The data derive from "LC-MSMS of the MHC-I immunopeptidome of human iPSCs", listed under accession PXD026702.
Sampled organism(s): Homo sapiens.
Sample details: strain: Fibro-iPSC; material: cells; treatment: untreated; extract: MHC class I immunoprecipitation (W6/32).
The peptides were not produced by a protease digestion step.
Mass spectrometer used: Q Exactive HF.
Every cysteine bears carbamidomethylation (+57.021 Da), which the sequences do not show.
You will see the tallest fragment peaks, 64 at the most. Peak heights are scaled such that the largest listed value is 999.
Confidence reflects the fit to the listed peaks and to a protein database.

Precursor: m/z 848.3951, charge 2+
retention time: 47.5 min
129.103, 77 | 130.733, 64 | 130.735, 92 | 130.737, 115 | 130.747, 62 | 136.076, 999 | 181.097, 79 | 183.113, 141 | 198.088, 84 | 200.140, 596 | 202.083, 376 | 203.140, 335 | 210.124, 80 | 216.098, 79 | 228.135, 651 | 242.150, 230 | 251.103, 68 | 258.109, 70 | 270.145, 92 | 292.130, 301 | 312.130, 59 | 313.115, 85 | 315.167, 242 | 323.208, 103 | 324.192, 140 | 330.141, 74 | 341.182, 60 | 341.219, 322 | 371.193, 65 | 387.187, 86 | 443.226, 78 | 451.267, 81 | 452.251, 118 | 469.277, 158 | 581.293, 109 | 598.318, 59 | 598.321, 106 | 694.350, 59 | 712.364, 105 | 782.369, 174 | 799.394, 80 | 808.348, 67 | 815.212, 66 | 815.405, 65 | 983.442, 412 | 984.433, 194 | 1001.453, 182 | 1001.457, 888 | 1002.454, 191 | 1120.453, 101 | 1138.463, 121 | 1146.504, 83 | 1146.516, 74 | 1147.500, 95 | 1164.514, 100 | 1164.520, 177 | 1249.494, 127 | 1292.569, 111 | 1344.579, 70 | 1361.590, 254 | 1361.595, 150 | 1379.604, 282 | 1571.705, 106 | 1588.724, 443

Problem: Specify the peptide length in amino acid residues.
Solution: Length: 15 residues.

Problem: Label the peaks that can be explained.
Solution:
- 136.076: immonium Y
- 198.088: internal QS-H2O
- 200.140: a2
- 202.083: internal NS
- 203.140: y2
- 210.124: b2-H2O
- 216.098: internal QS
- 228.135: b2
- 242.150: internal LQ
- 258.109: internal QE
- 292.130: internal YQ
- 312.130: internal QSN-H2O
- 315.167: internal SNL
- 323.208: b3-H2O
- 324.192: b3-NH3
- 330.141: internal QSN
- 341.219: b3
- 371.193: internal LQE
- 387.187: y4-NH3
- 443.226: internal QSNL
- 451.267: b4-H2O
- 452.251: b4-NH3
- 469.277: b4
- 581.293: b5-NH3
- 598.318: b5
- 694.350: b6-H2O
- 712.364: b6
- 782.369: b7-NH3
- 799.394: b7
- 983.442: b9-H2O
- 984.433: y9
- 1001.453: b9
- 1002.454: b9 13C
- 1146.504: b10-H2O
- 1147.500: b10-NH3
- 1164.514: b10
- 1292.569: b11
- 1361.595: b12-H2O
- 1379.604: b12
- 1588.724: b14-H2O

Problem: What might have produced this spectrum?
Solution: QVLQENSSDYQSNLA
How sure: 0.99
Next best: none

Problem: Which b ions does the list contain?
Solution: b2, b3, b4, b5, b6, b7, b9, b10, b11 and b12.

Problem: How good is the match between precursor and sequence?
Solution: Using the theoretical m/z of 848.3947, one obtains an error of +0.5 ppm.

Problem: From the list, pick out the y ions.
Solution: y2 and y9.